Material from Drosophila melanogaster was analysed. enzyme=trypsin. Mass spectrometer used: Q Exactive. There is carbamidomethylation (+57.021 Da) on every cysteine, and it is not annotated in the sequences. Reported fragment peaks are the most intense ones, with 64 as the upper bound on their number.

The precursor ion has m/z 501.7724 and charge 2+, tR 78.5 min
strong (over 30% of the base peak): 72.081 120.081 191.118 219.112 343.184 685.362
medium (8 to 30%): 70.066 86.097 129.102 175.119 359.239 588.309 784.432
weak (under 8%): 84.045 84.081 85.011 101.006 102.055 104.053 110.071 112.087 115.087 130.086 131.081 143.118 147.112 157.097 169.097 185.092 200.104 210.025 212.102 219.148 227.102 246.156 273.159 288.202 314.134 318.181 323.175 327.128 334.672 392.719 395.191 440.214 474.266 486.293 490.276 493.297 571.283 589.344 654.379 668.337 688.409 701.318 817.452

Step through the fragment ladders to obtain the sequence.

The neutral mass of the precursor (m/z 501.7724, 2+) is 1001.530 Da.

y series, C-terminal residue first, counted from water plus a proton (19.018):
y1 175.119: +156.101 = R
y2 246.156: +71.037 = A
y3 359.239: +113.083 = L/I
y4 474.266: +115.027 = D
y5 588.309: +114.043 = N
y6 685.362: +97.053 = P
y7 784.432: +99.070 = V
Remaining mass between the last y ion and MH+: 218.11 = a gap that may be A + F (this step gives no order)

b ions read from the N-terminal end; the starting point is a proton (1.007):
b2 219.112: +218.105 = a gap that may be A + F (this step gives no order)
b3 318.181: +99.069 = V

These singly charged ions give only part of the sequence: [gap 218.105]VPNDLAR. Any L could be I.

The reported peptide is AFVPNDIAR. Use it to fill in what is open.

AF accounts for the 218.105 gap (calc. 218.106).
Total: 1001.529 Da calculated, 1001.530 Da from the precursor.

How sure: near certain
Fragment assignments: 70.07 imm P | 72.08 imm V | 86.10 imm L/I | 112.09 imm R-NH3 | 120.08 imm F | 175.12 y1 | 191.12 a2 | 212.10 internal PN | 219.11 b2 | 246.16 y2 | 318.18 b3 | 327.13 internal PND | 334.67 y6-NH3²⁺ | 343.18 y6²⁺ | 359.24 y3 | 392.72 y7²⁺ | 440.21 internal PNDI | 474.27 y4 | 571.28 y5-NH3 | 588.31 y5 | 668.34 y6-NH3 | 685.36 y6 | 784.43 y7